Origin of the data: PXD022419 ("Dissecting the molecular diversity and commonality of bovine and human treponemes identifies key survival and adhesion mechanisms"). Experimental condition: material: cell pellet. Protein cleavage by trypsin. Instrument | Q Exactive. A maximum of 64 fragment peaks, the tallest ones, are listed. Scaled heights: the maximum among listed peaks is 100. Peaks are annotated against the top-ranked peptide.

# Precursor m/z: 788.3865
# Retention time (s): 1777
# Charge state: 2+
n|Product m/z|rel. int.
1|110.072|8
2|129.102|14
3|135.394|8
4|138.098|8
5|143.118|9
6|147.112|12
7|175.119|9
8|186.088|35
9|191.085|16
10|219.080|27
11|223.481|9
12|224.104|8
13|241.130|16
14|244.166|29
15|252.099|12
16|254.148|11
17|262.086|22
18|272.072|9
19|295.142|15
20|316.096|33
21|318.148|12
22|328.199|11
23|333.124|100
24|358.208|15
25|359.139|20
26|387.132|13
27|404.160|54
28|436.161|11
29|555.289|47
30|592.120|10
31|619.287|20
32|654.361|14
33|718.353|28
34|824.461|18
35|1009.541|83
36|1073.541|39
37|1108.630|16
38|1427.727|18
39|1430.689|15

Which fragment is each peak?
ion	m/z
y1-H2O	129.102
y1	147.112
b2	186.088
int. M[+15.9949]A-CO	191.085
int. M[+15.9949]A	219.080
y2	244.166
int. NM[+15.9949]	262.086
b3-NH3	316.096
int. M[+15.9949]AV	318.148
b3	333.124
y3	358.208
int. M[+15.9949]NP	359.139
b4-NH3	387.132
b4	404.160
y6-CH4SO	555.289
y6	619.287
y7-CH4SO	654.361
y7	718.353
y9-CH4SO	824.461
y12-CH4SO	1009.541
y12	1073.541

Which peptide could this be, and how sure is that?
ANM[+15.9949]AVGGAGIVGGM[+15.9949]NPK (prob. 0.99)

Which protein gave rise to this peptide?
Glutaconyl-CoA decarboxylase subunit alpha (HMPREF9195_01433, A0AA87TER5, Treponema medium), residues 211 to 227.

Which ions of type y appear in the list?
y1, y2, y3, y6, y7 and y12.